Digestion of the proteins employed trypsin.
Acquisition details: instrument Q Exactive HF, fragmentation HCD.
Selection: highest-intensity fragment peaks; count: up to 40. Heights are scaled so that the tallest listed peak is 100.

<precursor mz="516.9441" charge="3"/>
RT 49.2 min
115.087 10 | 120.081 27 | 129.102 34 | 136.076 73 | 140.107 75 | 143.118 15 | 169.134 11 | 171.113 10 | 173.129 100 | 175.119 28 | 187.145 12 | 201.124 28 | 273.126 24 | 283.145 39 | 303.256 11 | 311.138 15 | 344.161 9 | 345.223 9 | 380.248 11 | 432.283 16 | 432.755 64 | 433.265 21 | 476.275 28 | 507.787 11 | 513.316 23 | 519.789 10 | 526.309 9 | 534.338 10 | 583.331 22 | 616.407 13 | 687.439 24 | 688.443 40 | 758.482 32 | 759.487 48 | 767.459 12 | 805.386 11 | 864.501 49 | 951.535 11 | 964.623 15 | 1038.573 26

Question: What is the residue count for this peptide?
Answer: 13 residues long.

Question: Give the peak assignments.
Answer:
- 175.119: y1
- 526.309: y4
- 583.331: y5
- 767.459: y6
- 864.501: y7
- 432.755: y7(2+)
- 951.535: y8
- 476.275: y8(2+)
- 1038.573: y9
- 519.789: y9(2+)
- 201.124: b2
- 173.129: a2
- 283.145: YF-CO internal
- 311.138: YF internal
- 120.081: F immonium
- 136.076: Y immonium

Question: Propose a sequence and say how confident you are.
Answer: SIYFSSPK[+56.0262]GHLTR
Conf.: 90%